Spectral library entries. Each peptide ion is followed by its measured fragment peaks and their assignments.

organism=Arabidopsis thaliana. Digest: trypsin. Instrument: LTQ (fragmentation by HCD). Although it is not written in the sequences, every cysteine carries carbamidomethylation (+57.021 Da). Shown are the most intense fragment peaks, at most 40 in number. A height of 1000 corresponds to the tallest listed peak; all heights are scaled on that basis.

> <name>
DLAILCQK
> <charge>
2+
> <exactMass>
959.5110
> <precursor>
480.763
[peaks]
[201.123, 1000] a2
[171.113, 501]
[604.355, 476]
[242.149, 468]
[603.353, 440]
[229.118, 418] b2
[642.354, 268]
[177.102, 267]
[732.406, 266] y6
[147.112, 254] y1
[548.285, 251] y4
[129.102, 233] y1-18
[290.185, 220]
[173.129, 217]
[845.497, 182] y7
[602.349, 177]
[761.398, 159]
[300.154, 158] b3
[120.081, 153]
[130.086, 149] y1-17
[157.133, 148]
[661.369, 146] y5
[110.071, 144]
[136.075, 139]
[218.149, 139]
[435.198, 137] y3
[246.170, 132]
[143.117, 126]
[215.138, 112]
[187.144, 104]
[197.128, 103]
[245.075, 94]
[231.097, 89]
[275.170, 89] y2
[730.446, 85]
[217.081, 83]
[185.128, 81]
[203.102, 81]
[327.237, 73]
[294.181, 73]
$$$$
Confidence in the match: 0.99

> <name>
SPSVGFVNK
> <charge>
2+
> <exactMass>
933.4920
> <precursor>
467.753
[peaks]
[187.144, 1000]
[253.118, 973]
[157.097, 917] a2
[185.092, 905] b2
[129.102, 878] y1-18
[147.113, 760] y1
[136.075, 706]
[750.421, 602]
[110.071, 592]
[564.313, 574] y5
[157.133, 563]
[261.155, 537] y2
[130.086, 519] y1-17
[307.092, 502]
[375.156, 500]
[215.139, 470]
[120.081, 461] Imm-F
[235.106, 441]
[652.253, 434]
[424.236, 412] y8^2+
[674.382, 388]
[235.143, 362]
[254.113, 361] b3-18
[537.224, 352]
[175.119, 351]
[166.086, 334]
[159.112, 286]
[263.138, 286]
[284.160, 262] int. PSV
[718.407, 254]
[749.304, 254]
[663.377, 242] y6
[561.295, 239]
[197.128, 236]
[281.143, 232]
[244.128, 229] a3
[213.084, 224]
[189.086, 210]
[207.112, 202]
[201.122, 200]
$$$$
Confidence in the match: 0.99

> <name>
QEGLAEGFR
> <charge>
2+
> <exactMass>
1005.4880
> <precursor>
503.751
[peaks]
[223.107, 1000]
[579.287, 736] y5
[494.745, 700] p-18^2+
[749.392, 493] y7
[251.102, 477]
[630.418, 459]
[246.126, 411]
[187.144, 350]
[685.422, 350]
[379.206, 340] y3
[175.119, 332] y1
[508.249, 295] y4
[589.292, 284]
[177.102, 278]
[120.081, 278] Imm-F
[212.103, 264]
[501.375, 261]
[573.324, 238]
[343.216, 231]
[319.160, 228]
[129.102, 220]
[143.118, 193]
[731.405, 192]
[169.133, 187]
[159.091, 181]
[474.264, 177]
[240.097, 176] b2-18
[147.112, 171]
[383.192, 170]
[136.075, 158]
[756.459, 156]
[376.218, 155]
[204.134, 147]
[230.114, 141] a2
[205.063, 138]
[200.140, 135]
[489.306, 132]
[213.087, 125]
[596.812, 122]
[481.231, 121]
$$$$
Confidence in the match: 0.99